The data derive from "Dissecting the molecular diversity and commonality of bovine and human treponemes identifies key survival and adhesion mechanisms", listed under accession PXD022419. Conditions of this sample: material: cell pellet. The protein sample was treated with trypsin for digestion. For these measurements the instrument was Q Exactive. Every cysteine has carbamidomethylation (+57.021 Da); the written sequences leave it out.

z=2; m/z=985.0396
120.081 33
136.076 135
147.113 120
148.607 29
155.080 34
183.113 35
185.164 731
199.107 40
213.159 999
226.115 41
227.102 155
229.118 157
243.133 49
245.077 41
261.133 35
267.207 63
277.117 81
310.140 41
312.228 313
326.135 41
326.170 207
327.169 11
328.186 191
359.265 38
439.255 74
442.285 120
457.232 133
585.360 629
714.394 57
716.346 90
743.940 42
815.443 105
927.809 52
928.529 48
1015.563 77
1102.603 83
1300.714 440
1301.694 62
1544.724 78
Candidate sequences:
1. VIVLDEPTSSLTEPEVIK (confidence 99%)
PTMs: none
Precursor error: -1.0 ppm
Explained intensity: 81%
Protein: Ribose/galactose/methyl galactoside import ATP-binding protein (HMPREF9195_01200, A0AA87NM07)
Measured neutral mass: 1968.065 Da
Peak assignments: 213.159 b2+; 185.164 a2+; 585.360 y5+; 1300.714 y12+; 312.228 b3+; 326.170 int. PEV; 328.186 int. VLD; 229.118 int. LD; 227.102 int. EP; 457.232 int. VLDE; 147.113 y1+; 815.443 y7+; 1102.603 y10+; 1015.563 y9+; 439.255 int. PEVI; 714.394 y6+; 928.529 y8+; 245.077 int. DE; 199.107 int. PT; 359.265 y3+